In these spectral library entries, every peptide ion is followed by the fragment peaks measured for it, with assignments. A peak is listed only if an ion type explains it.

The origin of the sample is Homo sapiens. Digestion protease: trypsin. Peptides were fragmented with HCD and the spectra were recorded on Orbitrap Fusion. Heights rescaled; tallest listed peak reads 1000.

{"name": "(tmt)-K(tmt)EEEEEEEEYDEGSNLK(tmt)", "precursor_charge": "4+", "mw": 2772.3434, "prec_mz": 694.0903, "productMz": [136.075,202.082,217.080,230.169,241.080,245.076,259.091,279.096,358.738,376.274,423.259,487.779,489.358,552.301,586.373,616.822,681.343,690.433,730.428,736.858,745.865,801.379,810.385,891.918,940.428,949.430], "rel_int": [890,65,63,257,82,174,81,117,64,1000,84,132,446,272,125,454,756,126,102,62,923,100,1000,89,75,353], "assignment": ["Imm-Y","int SN","int DE-28","whole tag","int EE-18","int DE","int EE","int YD","b2(2+)","y1","b3(2+)","b4(2+)","y2","b5(2+)","y3-17","b6(2+)","b7(2+)","y4","y5-17","b8-18(2+)","b8(2+)","b9-18(2+)","b9(2+)","b10(2+)","b11-18(2+)","b11(2+)"]}
Conf.: 99%

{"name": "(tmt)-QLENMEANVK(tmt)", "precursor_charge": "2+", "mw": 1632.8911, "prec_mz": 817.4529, "productMz": [230.169,330.233,358.228,376.275,471.314,475.345,572.356,589.389,600.354,660.424,714.399,789.457,808.940,845.437,920.503,974.484,1034.550,1045.515,1159.553,1163.594,1276.669], "rel_int": [1000,259,691,446,196,152,120,118,203,191,278,132,124,143,62,266,144,136,186,108,201], "assignment": ["whole tag","a1","b1","y1","b2","y2","a3","y3","b3","y4","b4","y5","prec-17(2+)","b5","y6","b6","y7","b7","b8","y8","y9"]}
Conf.: 99%

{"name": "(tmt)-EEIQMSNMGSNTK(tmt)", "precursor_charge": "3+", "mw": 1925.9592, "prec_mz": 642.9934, "productMz": [202.082,230.170,359.211,376.275,477.322,488.255,573.343,574.341,591.367,601.338,678.398,701.402,717.408,718.395,729.397,735.419,860.437,929.455,1061.512], "rel_int": [91,1000,103,482,298,547,120,133,233,652,192,116,98,121,968,459,215,115,169], "assignment": ["int SN","whole tag","b1","y1","y2","b2","a3","y3-17","y3","b3","y4","a4","y5-18","y5-17","b4","y5","b5","b6-18","b7"]}
Conf.: 99%

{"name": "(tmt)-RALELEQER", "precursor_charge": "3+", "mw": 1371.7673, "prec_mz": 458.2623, "productMz": [158.091,175.118,193.639,229.158,230.170,304.160,350.219,406.762,415.193,432.219,440.281,471.283,535.312,543.244,553.365,561.258,599.835,674.343,682.404,803.381,916.471,941.562,987.512], "rel_int": [229,1000,298,110,100,109,497,187,118,492,629,456,207,195,454,539,140,539,444,199,114,108,124], "assignment": ["y1-17","y1","b1(2+)","b2(2+)","whole tag","y2","b4(2+)","b5(2+)","y3-17","y3","b2-17","b6(2+)","b7(2+)","y4-18","b3-17","y4","b8(2+)","y5","b4-17","y6","y7","b6","y8"]}
Conf.: 99%

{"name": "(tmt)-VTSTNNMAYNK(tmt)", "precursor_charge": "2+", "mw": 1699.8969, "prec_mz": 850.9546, "productMz": [230.169,301.243,329.238,376.275,430.285,489.322,490.317,517.315,590.369,618.363,653.379,724.417,732.407,818.453,842.442,846.449,855.458,949.498,969.500,977.490,1048.526,1083.546,1184.584,1211.589,1271.616,1325.627,1355.654,1372.668], "rel_int": [1000,240,272,183,135,32,175,77,33,65,180,135,87,45,108,182,63,48,66,144,153,53,54,56,63,47,32,111], "assignment": ["whole tag","a1","b1","y1","b2","a3","y2","b3","a4","b4","y3","y4","b5","a6","prec-17(2+)","b6","y5","a7","y6","b7","b8","y7","y8","b9","y9","b10","y10-17","y10"]}
Conf.: 99%